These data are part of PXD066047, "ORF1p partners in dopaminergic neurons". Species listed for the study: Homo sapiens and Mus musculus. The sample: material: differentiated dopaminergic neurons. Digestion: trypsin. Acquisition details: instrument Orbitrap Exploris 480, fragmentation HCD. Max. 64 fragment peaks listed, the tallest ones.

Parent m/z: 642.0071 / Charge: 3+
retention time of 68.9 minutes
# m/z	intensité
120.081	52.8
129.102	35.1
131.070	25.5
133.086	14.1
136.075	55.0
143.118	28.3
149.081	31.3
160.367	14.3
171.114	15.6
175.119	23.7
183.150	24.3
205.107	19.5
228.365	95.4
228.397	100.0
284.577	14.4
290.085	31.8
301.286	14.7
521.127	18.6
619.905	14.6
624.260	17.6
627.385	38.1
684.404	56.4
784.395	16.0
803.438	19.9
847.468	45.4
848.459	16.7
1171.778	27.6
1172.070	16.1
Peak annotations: y1 = 175.119, y5 = 627.385, y6 = 684.404, y7 = 847.468, y14++ = 803.438, b2 = 171.114, a2 = 143.118, imm(F) = 120.081, imm(Y) = 136.075
Top hit: GLM[Oxidation]GPFSKEIYGPILER as its M+1 isotope
Conf.: probable, 90%
Modifications: oxidation on M3
Chemical formula: C88H139N21O25S
Intensity explained: 38%
Backbone bonds with an ion: 6 of 16
From protein: Alpha-aminoadipic semialdehyde synthase, mitochondrial (AASS, Q9UDR5)
Residues: 894-910
Species: Homo sapiens
Order taken from the database: G1-L2, G4-I10, P13-E16